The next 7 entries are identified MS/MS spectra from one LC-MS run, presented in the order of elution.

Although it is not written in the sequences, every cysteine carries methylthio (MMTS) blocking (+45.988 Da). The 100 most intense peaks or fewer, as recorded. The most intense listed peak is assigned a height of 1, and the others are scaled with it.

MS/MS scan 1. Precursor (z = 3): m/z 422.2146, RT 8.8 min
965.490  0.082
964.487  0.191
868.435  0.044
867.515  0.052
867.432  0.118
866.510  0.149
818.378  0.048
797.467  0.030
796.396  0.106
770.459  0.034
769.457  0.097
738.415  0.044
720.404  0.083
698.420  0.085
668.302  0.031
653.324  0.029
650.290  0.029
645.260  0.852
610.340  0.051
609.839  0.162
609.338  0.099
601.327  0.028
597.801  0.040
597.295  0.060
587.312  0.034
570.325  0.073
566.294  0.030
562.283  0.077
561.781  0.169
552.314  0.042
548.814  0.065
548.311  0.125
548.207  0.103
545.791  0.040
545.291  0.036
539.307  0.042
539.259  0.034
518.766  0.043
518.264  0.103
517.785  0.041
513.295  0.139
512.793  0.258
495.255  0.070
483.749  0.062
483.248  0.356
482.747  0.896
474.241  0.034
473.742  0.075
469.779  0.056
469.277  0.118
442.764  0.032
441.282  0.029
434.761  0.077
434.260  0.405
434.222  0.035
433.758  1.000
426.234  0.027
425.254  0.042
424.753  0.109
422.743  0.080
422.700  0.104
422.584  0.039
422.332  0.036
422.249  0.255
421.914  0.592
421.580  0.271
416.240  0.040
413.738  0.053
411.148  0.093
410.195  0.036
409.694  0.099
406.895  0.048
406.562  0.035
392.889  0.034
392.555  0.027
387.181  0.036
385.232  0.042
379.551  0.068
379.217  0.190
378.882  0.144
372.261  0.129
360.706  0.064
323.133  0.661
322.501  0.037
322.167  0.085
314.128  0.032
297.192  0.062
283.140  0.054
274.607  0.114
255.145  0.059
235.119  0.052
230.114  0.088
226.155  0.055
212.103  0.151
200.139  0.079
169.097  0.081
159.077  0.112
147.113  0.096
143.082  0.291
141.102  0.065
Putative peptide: AASAPAKES(+79.97)PKK
Reliability: almost certain, 99%
Modifications: phosphorylation on S9
Calculated monoisotopic mass: 1263.6224 Da
Source protein: Treacle protein (Tcof1, O08784)
Taxon: Mus musculus
Ion assignments: int(AP-CO) 141.102, b2 143.082, y1 147.113, int(AS) 159.077, int(AP) 169.097, int(AK) 200.139, b3-H2O 212.103, int(PK) 226.155, b3 230.114, b4-H2O 283.140, int(PAK) 297.192, y3 372.261, y7-H3PO4++ 385.232, int(PAKE) 426.234, y8-H3PO4++ 433.758, y7++ 434.222, y8-H3PO4++ isotope 434.260, y8-H3PO4++ 2nd isotope 434.761, y4-H3PO4 441.282, y9-H3PO4++ 469.277, y9-H3PO4++ isotope 469.779, y8-H2O++ 473.742, y8-H2O++ isotope 474.241, y8++ 482.747, y8++ isotope 483.248, y8++ 2nd isotope 483.749, y10-H3PO4++ 512.793, y10-H3PO4++ isotope 513.295, y9++ 518.264, y9++ isotope 518.766, y4 539.259, y11-H3PO4++ 548.311, y11-H3PO4++ isotope 548.814, y10++ 561.781, y10++ isotope 562.283, y5-H3PO4 570.325, y11++ 597.295, y11++ isotope 597.801, y5-H2O 650.290, y5 668.302, y6-H3PO4 698.420, y7-H3PO4 769.457, y7-H3PO4 isotope 770.459, y6 796.396, y8-H3PO4 866.510, y7 867.432, y8-H3PO4 isotope 867.515, y7 isotope 868.435, y8 964.487, y8 isotope 965.490

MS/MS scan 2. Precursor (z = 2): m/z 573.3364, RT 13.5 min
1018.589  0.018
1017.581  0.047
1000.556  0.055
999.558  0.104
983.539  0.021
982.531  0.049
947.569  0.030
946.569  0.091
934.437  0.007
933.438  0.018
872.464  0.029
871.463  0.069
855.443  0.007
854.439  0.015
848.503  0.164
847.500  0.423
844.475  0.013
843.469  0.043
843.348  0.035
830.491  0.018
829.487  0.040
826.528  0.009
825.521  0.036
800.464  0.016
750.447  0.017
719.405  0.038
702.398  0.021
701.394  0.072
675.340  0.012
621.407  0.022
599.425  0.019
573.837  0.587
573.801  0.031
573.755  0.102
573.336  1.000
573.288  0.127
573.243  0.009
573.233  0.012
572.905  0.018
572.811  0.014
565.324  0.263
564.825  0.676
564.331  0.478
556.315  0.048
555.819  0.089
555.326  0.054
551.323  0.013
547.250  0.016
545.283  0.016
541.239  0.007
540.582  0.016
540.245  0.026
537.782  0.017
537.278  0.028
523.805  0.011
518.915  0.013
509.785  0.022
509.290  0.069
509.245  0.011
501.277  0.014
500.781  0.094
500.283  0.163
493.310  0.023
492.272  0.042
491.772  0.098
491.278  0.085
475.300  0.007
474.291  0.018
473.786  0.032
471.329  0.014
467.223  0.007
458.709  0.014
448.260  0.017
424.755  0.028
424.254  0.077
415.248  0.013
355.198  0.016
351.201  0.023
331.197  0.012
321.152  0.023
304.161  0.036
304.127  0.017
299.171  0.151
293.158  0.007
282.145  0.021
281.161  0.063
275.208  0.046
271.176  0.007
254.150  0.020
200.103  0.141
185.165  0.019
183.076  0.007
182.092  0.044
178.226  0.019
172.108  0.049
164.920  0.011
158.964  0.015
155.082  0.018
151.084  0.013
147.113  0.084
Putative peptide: QAVPEKPVKK plus a sodium ion in place of a proton (+21.982 Da), site not determined
Reliability: highly likely, 90%
Source protein: Activated RNA polymerase II transcriptional coactivator p15 (Sub1, P11031)
Taxon: Mus musculus
Ion assignments: y1 147.113, a2 172.108, b2-H2O 182.092, b2-NH3 183.076, b2 200.103, a3 271.176, y2 275.208, b3-H2O 281.161, b3-NH3 282.145, b3 299.171, y7-H2O++ 415.248, y7++ 424.254, y7++ isotope 424.755, y4 471.329, y8++ 473.786, y8++ isotope 474.291, b9-H2O++ 491.278, b9-NH3++ 491.772, b9-NH3++ isotope 492.272, b9++ 500.283, b9++ isotope 500.781, b5 547.250, precursor-H2O++ 564.331, precursor-NH3++ 564.825, precursor-NH3++ isotope 565.324, precursor++ 573.336, precursor++ isotope 573.837, y5 599.425, b6 675.340, int(PE(+21.98)KPVK) 701.394, int(PE(+21.98)KPVK) isotope 702.398, y6 750.447, y7-H2O 829.487, y7-H2O isotope 830.491, a8 843.469, a8 isotope 844.475, y7 847.500, y7 isotope 848.503, b8-NH3 854.439, b8-NH3 isotope 855.443, b8 871.463, b8 isotope 872.464, y8 946.569, y8 isotope 947.569, b9-NH3 982.531, b9-NH3 isotope 983.539, b9 999.558, b9 isotope 1000.556

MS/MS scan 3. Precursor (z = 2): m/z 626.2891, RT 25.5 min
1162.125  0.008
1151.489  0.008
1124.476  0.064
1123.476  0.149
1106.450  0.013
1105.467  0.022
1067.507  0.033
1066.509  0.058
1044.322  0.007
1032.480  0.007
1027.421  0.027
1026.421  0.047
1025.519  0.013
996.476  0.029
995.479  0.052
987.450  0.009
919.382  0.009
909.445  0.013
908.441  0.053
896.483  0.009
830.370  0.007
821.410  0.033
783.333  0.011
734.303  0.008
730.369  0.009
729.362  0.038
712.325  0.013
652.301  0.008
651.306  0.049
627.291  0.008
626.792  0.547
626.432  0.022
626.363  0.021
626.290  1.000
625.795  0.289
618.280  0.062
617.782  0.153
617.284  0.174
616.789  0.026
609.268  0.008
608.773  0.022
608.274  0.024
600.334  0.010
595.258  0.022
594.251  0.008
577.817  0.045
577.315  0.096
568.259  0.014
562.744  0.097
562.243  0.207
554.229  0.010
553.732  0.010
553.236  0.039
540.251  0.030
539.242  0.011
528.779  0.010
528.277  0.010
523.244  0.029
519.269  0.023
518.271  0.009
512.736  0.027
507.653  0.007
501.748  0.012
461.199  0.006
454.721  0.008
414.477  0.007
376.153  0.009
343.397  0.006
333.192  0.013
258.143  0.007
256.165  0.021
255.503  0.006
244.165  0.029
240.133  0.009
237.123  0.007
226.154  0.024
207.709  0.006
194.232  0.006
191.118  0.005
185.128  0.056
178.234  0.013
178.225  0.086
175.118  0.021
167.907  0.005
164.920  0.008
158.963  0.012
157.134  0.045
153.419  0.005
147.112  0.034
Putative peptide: KPNEGADGQWK and a sodium ion in place of a proton (+21.982 Da), position not fixed by the fragments
Reliability: highly likely, 90%
Source protein: SERPINE1 mRNA-binding protein 1 (Serbp1, Q9CY58)
Taxon: Mus musculus
Ion assignments: y1 147.112, b2 226.154, y2 333.192, y4 518.271, b10++ 553.236, y10++ 562.243, y10++ isotope 562.744, precursor-H2O++ 617.284, precursor-H2O++ isotope 617.782, precursor-H2O++ 2nd isotope 618.280, precursor++ 626.290, precursor++ isotope 626.792, precursor++ 2nd isotope 627.291, b7 734.303, y7 783.333, b9 919.382, y9 1026.421, y9 isotope 1027.421, b10 1105.467, y10-NH3 1106.450, y10 1123.476, y10 isotope 1124.476

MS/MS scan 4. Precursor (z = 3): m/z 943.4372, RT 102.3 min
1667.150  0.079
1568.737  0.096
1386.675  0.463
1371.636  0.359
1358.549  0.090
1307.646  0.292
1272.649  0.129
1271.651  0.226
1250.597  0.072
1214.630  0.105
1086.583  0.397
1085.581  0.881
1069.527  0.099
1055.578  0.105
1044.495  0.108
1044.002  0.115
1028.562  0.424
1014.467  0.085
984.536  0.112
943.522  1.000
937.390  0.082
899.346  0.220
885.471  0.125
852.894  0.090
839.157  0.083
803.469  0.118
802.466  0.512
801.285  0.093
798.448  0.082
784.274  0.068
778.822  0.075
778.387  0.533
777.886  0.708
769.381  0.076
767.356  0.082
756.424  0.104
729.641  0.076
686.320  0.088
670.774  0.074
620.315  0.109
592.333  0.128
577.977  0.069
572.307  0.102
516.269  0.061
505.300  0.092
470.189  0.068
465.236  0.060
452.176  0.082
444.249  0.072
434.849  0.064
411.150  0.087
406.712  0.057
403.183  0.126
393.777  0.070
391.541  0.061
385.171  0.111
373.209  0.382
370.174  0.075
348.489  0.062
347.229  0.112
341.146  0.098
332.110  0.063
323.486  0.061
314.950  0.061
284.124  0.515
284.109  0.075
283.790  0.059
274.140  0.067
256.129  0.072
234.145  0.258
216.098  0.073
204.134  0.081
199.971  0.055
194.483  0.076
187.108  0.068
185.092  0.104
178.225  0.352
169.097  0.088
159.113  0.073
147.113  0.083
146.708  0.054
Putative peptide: EHATCGQTGVDNVQSAQAVELAGAAPEK selected as M+1
Reliability: highly likely, 90%
Modifications: only the fixed ones
Calculated monoisotopic mass: 2826.2913 Da
Source protein: Midasin (Mdn1, A2ANY6)
Taxon: Mus musculus
Ion assignments: y1 147.113, y3++ 187.108, y3 373.209, y4 444.249, y6 572.307, b13-H2O++ 670.774, y8 756.424, b15-NH3++ 778.822, y9 885.471, y10 984.536, y11 1055.578, b13 1358.549

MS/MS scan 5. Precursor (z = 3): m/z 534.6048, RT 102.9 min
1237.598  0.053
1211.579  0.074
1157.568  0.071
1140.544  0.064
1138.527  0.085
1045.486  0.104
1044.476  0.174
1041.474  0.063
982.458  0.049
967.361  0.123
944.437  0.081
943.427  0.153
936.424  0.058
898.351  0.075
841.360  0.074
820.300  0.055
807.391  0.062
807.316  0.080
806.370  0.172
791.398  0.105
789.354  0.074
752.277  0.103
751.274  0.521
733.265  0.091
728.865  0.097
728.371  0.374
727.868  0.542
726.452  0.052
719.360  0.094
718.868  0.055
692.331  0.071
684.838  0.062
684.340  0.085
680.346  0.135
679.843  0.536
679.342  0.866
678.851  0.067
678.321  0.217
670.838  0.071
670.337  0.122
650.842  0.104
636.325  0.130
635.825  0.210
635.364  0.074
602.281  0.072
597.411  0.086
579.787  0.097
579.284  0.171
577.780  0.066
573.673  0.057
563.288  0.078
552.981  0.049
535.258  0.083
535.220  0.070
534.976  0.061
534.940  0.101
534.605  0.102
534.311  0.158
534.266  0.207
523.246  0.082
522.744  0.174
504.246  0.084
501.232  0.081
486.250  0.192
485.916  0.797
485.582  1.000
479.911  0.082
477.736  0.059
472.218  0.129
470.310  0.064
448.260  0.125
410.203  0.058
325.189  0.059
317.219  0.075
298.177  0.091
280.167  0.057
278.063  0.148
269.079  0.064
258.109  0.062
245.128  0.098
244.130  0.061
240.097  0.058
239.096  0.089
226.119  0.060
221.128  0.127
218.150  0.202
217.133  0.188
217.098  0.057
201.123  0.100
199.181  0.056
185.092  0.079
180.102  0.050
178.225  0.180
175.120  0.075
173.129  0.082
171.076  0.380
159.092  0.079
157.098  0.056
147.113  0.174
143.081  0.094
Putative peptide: FPSLLTHNEN(+0.98)MVAK
Reliability: almost certain, 99%
Modifications: deamidation on N10
Calculated monoisotopic mass: 1600.7919 Da
Source protein: Large ribosomal subunit protein uL1 (Rpl10a, P53026)
Taxon: Mus musculus
Ion assignments: y1 147.113, y2-NH3 201.123, a2 217.133, y2 218.150, b2 245.128, int(PSL-H2O) 280.167, int(PSL) 298.177, y3 317.219, y4 448.260, y8++ 472.218, y13+++ 485.582, y13+++ isotope 485.916, y13+++ 2nd isotope 486.250, y9++ 522.744, y9++ isotope 523.246, precursor+++ 534.605, precursor+++ isotope 534.940, y5 563.288, b10++ 577.780, y10++ 579.284, y10++ isotope 579.787, y11++ 635.825, y11++ isotope 636.325, y12-H2O++ 670.337, y12-H2O++ isotope 670.838, y12++ 679.342, y12++ isotope 679.843, y12++ 2nd isotope 680.346, y6 692.331, y13-H2O++ 718.868, y13-NH3++ 719.360, y13++ 727.868, y13++ isotope 728.371, y7-NH3 789.354, y7 806.370, y8 943.427, y8 isotope 944.437, y9 1044.476, y9 isotope 1045.486, y10-NH3 1140.544, y10 1157.568

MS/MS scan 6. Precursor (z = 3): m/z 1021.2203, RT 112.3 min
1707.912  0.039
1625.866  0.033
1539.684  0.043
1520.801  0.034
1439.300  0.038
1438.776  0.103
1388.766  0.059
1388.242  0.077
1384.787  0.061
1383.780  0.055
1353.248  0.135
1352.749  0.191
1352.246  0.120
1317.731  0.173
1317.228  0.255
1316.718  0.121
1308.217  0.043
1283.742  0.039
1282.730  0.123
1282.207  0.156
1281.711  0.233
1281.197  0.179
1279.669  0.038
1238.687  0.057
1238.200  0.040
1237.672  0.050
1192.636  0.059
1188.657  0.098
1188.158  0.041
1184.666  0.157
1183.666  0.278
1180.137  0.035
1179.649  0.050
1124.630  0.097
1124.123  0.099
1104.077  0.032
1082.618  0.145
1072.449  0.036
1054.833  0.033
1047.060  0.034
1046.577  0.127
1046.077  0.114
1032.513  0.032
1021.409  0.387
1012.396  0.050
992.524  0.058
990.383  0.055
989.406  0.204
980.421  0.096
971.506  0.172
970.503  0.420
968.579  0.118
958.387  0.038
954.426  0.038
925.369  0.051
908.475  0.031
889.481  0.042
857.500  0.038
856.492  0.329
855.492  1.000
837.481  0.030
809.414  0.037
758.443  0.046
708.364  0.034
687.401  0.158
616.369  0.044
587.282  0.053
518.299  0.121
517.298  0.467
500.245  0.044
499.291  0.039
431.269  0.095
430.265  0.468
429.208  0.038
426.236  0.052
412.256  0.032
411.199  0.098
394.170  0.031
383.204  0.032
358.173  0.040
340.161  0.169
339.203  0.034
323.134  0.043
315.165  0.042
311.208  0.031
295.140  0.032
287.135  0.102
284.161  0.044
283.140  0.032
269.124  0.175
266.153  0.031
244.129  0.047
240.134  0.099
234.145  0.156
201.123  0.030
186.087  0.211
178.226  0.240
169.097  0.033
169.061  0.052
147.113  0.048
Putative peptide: GQTAAASVQRPGPGQTGLTVTNLPAAVSPVSK selected as M+1
Reliability: almost certain, 99%
Modifications: none
Calculated monoisotopic mass: 3059.6364 Da
Source protein: Nuclear factor related to kappa-B-binding protein (Nfrkb, Q6PIJ4)
Taxon: Mus musculus
Ion assignments: y1 147.113, b2-NH3 169.061, int(PA) 169.097, b2 186.087, int(TV) 201.123, y2 234.145, int(PAA) 240.134, int(TAA) 244.129, b3-H2O 269.124, int(PGQ) 283.140, int(VSP) 284.161, b3 287.135, int(SVQ) 315.165, int(PAAV) 339.203, b4-H2O 340.161, b4 358.173, b5-H2O 411.199, y4-H2O 412.256, int(TNLP) 426.236, b5 429.208, y4 430.265, y4 isotope 431.269, y5-H2O 499.291, b6 500.245, y5 517.298, y5 isotope 518.299, b7 587.282, y6 616.369, y7 687.401, y8 758.443, y9-H2O 837.481, y9 855.492, y9 isotope 856.492, y9 2nd isotope 857.500, y10 968.579, b10 970.503, b10 isotope 971.506, y22++ 1046.077, y22++ isotope 1046.577, y11 1082.618, y23++ 1124.123, y23++ isotope 1124.630, y24-NH3++ 1179.649, y12 1183.666, y12 isotope 1184.666, y24++ 1188.158, y24++ isotope 1188.657, y25++ 1237.672, y26++ 1281.197, y27-NH3++ 1308.217, y27++ 1316.718, y27++ isotope 1317.228, y27++ 2nd isotope 1317.731, y28++ 1352.246, y28++ isotope 1352.749, y28++ 2nd isotope 1353.248, y14 1383.780, y14 isotope 1384.787

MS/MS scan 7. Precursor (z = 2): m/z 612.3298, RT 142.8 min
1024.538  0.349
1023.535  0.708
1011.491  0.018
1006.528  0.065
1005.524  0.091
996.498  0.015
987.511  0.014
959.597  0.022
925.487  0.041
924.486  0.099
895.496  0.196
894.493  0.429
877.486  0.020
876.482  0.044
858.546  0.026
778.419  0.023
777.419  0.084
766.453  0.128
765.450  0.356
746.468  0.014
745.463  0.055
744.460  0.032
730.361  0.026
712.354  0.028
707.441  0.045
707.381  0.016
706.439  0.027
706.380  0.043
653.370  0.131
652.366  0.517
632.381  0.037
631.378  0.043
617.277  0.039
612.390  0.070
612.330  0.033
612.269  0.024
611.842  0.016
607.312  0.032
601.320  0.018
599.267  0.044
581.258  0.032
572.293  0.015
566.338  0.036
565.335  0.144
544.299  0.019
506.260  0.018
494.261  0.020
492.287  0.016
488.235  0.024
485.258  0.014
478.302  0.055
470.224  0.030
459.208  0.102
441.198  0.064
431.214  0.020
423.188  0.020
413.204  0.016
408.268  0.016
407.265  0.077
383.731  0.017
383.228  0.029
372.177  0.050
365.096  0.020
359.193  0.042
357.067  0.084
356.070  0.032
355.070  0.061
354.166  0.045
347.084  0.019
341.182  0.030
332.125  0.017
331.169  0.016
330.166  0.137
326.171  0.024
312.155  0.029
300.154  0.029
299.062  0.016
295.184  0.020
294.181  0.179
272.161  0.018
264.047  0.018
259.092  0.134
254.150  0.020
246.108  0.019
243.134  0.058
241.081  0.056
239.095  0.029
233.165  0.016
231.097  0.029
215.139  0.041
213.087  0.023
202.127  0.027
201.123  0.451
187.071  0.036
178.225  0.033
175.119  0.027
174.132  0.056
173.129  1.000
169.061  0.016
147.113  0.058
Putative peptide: SLEELSSAIFK
Reliability: almost certain, 99%
Modifications: none
Calculated monoisotopic mass: 1222.6445 Da
Source protein: Unconventional myosin-XVIIIa (Myo18a, Q9JMH9)
Taxon: Mus musculus
Specificity: one end was not made by the enzyme
Ion assignments: y1 147.113, a2 173.129, a2 isotope 174.132, b2 201.123, b2 isotope 202.127, int(LE-CO) 215.139, int(EE-CO) 231.097, int(EE-H2O) 241.081, int(LE) 243.134, int(SSA) 246.108, int(SAI-H2O) 254.150, int(EE) 259.092, int(SAI) 272.161, y2 294.181, y2 isotope 295.184, b3-H2O 312.155, b3 330.166, b3 isotope 331.169, int(LEE-H2O) 354.166, int(LSSA) 359.193, int(LEE) 372.177, y7++ 383.228, y7++ isotope 383.731, y3 407.265, y3 isotope 408.268, a4 431.214, b4-H2O 441.198, b4 459.208, y4 478.302, int(LEEL) 485.258, a5 544.299, y5 565.335, y5 isotope 566.338, b5 572.293, precursor++ 612.330, y6 652.366, y6 isotope 653.370, y7 765.450, y7 isotope 766.453, y8-H2O 876.482, y8-H2O isotope 877.486, y8 894.493, y8 isotope 895.496, y9-H2O 1005.524, y9-H2O isotope 1006.528, y9 1023.535, y9 isotope 1024.538

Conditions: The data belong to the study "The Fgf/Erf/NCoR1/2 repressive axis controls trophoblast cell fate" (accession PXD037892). Source species: Mus musculus. Sample conditions: strain: TSGFP trophoblast stem cell line; material: trophoblast stem cells; genotype: Tbl1x-3xFlag overexpression; treatment: PD0325901; dose: 3 µM; extract: anti-FLAG co-immunoprecipitation of nuclear extract, on-bead digest; method: Orbitrap Fusion Lumos. Digestion protease: trypsin. The peptide ions were fragmented by HCD.